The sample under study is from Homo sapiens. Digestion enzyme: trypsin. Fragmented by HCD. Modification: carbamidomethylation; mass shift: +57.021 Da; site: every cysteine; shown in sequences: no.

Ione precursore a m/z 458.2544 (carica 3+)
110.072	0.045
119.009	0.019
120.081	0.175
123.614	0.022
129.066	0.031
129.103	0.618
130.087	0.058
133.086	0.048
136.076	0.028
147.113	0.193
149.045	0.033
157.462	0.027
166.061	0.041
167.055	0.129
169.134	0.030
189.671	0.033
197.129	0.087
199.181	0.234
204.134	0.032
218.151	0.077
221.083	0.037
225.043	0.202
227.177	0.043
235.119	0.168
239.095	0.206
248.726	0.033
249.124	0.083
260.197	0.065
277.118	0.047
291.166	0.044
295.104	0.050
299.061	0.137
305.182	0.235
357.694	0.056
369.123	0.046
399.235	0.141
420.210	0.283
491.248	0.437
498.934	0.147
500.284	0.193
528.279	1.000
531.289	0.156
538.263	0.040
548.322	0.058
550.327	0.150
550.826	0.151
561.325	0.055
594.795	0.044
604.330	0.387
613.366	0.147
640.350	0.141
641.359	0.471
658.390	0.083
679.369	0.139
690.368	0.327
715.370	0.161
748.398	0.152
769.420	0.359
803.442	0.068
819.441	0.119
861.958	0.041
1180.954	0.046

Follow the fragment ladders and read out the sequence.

Precursor record: m/z 458.2544 | charge 3+ | neutral mass 1371.741 Da.

y ions: C-terminus first, starting mass water plus a proton (19.018):
y1 147.113: +128.095 = K
y2 218.151: +71.038 = A
y3 305.182: +87.031 = S
y4 420.210: +115.028 = a mass that would fit D
y5 491.248: +71.038 = A
y6 604.330: +113.082 = L/I
From the last y ion to the intact peptide (MH+): 768.42 = a gap (residues unknown)

The b-ion series, read from the N-terminus, with a start of 1.007 (one proton):
b(n) 399.235: +398.228 = a gap (residues unknown)
b(n) 528.279: +129.044 = E
b(n) 641.359: +113.080 = L/I
b(n) 769.420: +128.061 = Q

From these steps alone: [gap 398.228]ELQLA[gap 115.028]SAK. L = Leu or Ile.

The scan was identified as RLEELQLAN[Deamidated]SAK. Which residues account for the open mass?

398.228 Da is RLE, whose residues add up to 398.228.
115.028 Da is N[Deamidated], whose residues add up to 115.027.
Its calculated mass is 1371.736 Da, and the precursor gives 1371.741.

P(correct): 0.99
Assignments: y1-H2O+ 129.103, y1-NH3+ 130.087, y1+ 147.113, y2+ 218.151, y3+ 305.182, y7-H2O++ 357.694, b3+ 399.235, y4+ 420.210, y5+ 491.248, a4+ 500.284, b4+ 528.279, y6+ 604.330, a5+ 613.366, b5+ 641.359, y7-NH3+ 715.370, b6+ 769.420